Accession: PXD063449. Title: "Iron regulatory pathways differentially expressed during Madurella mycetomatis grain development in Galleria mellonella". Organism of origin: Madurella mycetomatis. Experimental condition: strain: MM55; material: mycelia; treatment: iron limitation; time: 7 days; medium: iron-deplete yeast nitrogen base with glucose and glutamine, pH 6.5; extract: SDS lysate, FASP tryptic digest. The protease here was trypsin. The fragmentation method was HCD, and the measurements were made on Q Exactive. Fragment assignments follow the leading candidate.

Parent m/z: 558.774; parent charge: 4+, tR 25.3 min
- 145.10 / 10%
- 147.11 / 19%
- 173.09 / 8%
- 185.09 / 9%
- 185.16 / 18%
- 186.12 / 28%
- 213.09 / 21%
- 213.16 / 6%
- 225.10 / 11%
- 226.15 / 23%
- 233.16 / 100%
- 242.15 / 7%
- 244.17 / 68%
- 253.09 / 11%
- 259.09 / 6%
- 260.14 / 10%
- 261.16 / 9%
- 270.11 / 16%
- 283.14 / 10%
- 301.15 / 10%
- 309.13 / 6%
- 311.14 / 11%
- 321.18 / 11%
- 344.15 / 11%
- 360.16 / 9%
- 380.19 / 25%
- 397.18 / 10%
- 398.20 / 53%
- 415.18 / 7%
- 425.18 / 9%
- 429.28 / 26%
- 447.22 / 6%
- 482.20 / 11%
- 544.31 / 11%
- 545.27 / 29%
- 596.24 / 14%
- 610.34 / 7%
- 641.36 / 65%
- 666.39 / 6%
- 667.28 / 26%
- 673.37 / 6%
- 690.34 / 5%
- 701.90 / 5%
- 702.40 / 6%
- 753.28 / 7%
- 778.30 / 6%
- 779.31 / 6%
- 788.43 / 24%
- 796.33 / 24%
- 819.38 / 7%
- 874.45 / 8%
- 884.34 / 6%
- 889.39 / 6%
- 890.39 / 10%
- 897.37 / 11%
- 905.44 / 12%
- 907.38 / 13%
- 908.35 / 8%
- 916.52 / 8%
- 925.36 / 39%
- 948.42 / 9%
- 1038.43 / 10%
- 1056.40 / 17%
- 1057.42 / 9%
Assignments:
147.11 y1
244.17 y2
429.28 y4
544.31 y5
641.36 y6
321.18 y6++
788.43 y7
916.52 y8
261.16 b2
226.15 y2-H2O
233.16 a2
270.11 int. PDG
301.15 int. DGK
309.13 int. HGN
360.16 int. FPD
398.20 int. PDGK
425.18 int. TADH
Suggested sequence: FITADHGNAEEMKFPDGKPK (prob. 0.90)
Bond coverage: 8 of 19
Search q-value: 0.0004
Protein: 2,3-bisphosphoglycerate-independent phosphoglycerate mutase (MMYC01_206046, A0A175VZ47)
Protein's organism: Madurella mycetomatis
Measured neutral mass: 2231.067 Da